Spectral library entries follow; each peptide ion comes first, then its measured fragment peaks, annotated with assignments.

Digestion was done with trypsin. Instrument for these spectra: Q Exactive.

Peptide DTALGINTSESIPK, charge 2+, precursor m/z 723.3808
(120.081, 246)
(133.043, 213)
(136.076, 757)
(147.111, 134) y1
(157.105, 260)
(169.099, 149)
(171.105, 149)
(175.119, 213)
(183.111, 78)
(185.092, 149)
(185.165, 411)
(186.088, 95)
(189.087, 108) a2
(199.071, 490) b2-H2O
(201.123, 104)
(204.080, 81)
(213.160, 363)
(214.119, 96)
(217.082, 155) b2
(228.098, 82)
(232.075, 88)
(235.144, 242)
(242.129, 144)
(244.165, 414) y2
(252.135, 95)
(257.197, 157)
(263.139, 111)
(270.108, 729) b3-H2O
(278.113, 116)
(285.156, 88) int. GIN
(285.186, 145)
(288.120, 280) b3
(303.113, 105)
(309.181, 219)
(319.107, 84)
(331.202, 90)
(343.144, 144)
(363.198, 370)
(376.223, 232)
(458.225, 115) b5
(478.224, 165)
(479.209, 87)
(485.283, 96)
(641.289, 273)
(648.346, 450)
(660.355, 79) y6
(769.347, 83)
(776.404, 90)
(795.416, 102)
(819.462, 87)
(826.368, 388)
(852.437, 146)
(853.439, 292)
(875.448, 299) y8
(913.400, 494)
(939.470, 169)
(940.470, 471)
(992.437, 156)
(1010.446, 999)
(1010.453, 203)
(1045.554, 415) y10
(1082.548, 194)
(1125.483, 80)
(1443.794, 529)
Confidence in the match: firm, 99%

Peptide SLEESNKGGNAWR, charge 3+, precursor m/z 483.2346
(102.055, 147) imm E
(120.081, 137)
(129.102, 495)
(130.082, 141)
(136.075, 181)
(143.118, 140)
(147.113, 105)
(159.085, 71)
(172.061, 58)
(173.128, 999) a2
(175.119, 298) y1
(187.108, 45)
(195.076, 41)
(197.128, 134)
(201.123, 154) b2
(213.088, 47)
(215.138, 129)
(219.135, 73)
(223.155, 74)
(228.134, 51)
(231.098, 80) int. EE-CO
(234.145, 60)
(241.082, 79) int. EE-H2O
(243.139, 49)
(255.207, 52)
(258.143, 49)
(259.093, 46) int. EE
(276.136, 38)
(361.199, 53) y2
(418.203, 38)
(432.236, 39) y3
(490.267, 77)
(505.237, 66)
(511.323, 88)
(513.315, 55)
(592.268, 153)
(603.300, 118) y5
(605.286, 51)
(619.283, 112)
(625.262, 48)
(633.364, 43)
(651.379, 60)
(660.321, 665) y6
(676.341, 117)
(712.380, 131)
(720.315, 128)
(732.318, 112)
(762.408, 66)
(788.416, 268) y7
(796.324, 126)
(803.363, 64)
(819.399, 39)
(867.357, 62)
(902.459, 101) y8
(965.508, 187)
(972.461, 61) y9-NH3
(989.490, 222) y9
(1100.518, 110) y10-H2O
(1118.533, 92) y10
(1183.653, 105)
(1212.541, 90)
(1229.562, 219) y11-H2O
(1247.576, 203) y11
(1284.700, 145)
Confidence in the match: firm, 99%

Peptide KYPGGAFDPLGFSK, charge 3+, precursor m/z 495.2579
(103.044, 114)
(114.091, 264)
(115.076, 96)
(120.081, 999) imm F
(121.093, 143)
(129.102, 480) y1-H2O
(130.083, 100)
(133.087, 423)
(136.076, 168) imm Y
(160.042, 98)
(173.128, 115)
(175.116, 132)
(177.110, 229)
(181.115, 62)
(183.150, 203)
(195.125, 125)
(201.109, 161)
(208.133, 110)
(210.148, 283)
(216.134, 72) y2-H2O
(217.124, 103)
(217.196, 62)
(221.108, 205)
(225.112, 80)
(234.144, 160) y2
(241.154, 124)
(245.154, 200)
(249.113, 79)
(255.134, 184)
(255.152, 83)
(263.102, 98)
(268.165, 77) int. PLG
(269.153, 65)
(277.144, 94)
(281.129, 125)
(283.138, 323) int. PGGA
(293.217, 131)
(297.161, 106)
(337.211, 149)
(354.239, 115)
(369.167, 65)
(381.215, 79) y3
(387.239, 66)
(423.199, 103)
(430.208, 68) int. PGGAF
(438.234, 333) y4
(463.210, 162)
(475.261, 72)
(476.179, 82)
(493.244, 130)
(545.236, 211) int. PGGAFD
(546.304, 87) a6
(547.290, 81)
(551.318, 164) y5
(574.298, 170) b6
(631.398, 88)
(637.355, 132)
(640.416, 96)
(648.371, 599) y6
(670.369, 77)
(708.296, 68)
(763.400, 71) y7
(763.460, 82)
(836.394, 93) b8
Confidence in the match: firm, 99%

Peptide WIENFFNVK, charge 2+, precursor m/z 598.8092
(84.081, 121) imm K-NH3
(86.097, 305) imm L/I
(87.052, 45)
(89.060, 83)
(97.435, 35)
(120.081, 386) imm F
(129.102, 142) y1-H2O
(130.070, 293)
(132.081, 252)
(136.075, 87)
(143.118, 41)
(144.080, 59)
(147.113, 165) y1
(159.092, 733) imm W
(170.060, 476)
(175.119, 65)
(185.165, 36)
(187.087, 246)
(198.134, 64)
(200.144, 242)
(201.122, 33)
(210.138, 100)
(215.140, 35) int. IE-CO
(221.093, 36)
(226.081, 33) int. EN-H2O
(227.155, 196)
(234.123, 58) int. NF-CO
(243.134, 43) int. IE
(244.092, 94) int. EN
(246.181, 115) y2
(255.149, 735)
(262.118, 157) int. NF
(272.175, 999) a2
(281.194, 72)
(283.145, 163)
(295.145, 35) int. FF
(300.171, 88) b2
(332.149, 32)
(343.197, 74) y3-NH3
(345.156, 37)
(360.224, 218) y3
(373.151, 91) int. ENF-H2O
(384.192, 31)
(391.160, 129) int. ENF
(409.187, 145) int. NFF
(412.185, 54)
(450.230, 59)
(475.198, 43)
(490.267, 38) y4-NH3
(505.186, 38)
(507.293, 230) y4
(520.220, 40)
(526.230, 35) b4-NH3
(622.298, 37)
(654.362, 124) y5
(673.297, 51) b5-NH3
(721.367, 34)
(729.424, 83)
(733.333, 33)
(768.403, 169) y6
(879.434, 144) y7-H2O
(897.447, 464) y7
(1010.532, 176) y8
(1045.457, 42)
Confidence in the match: firm, 99%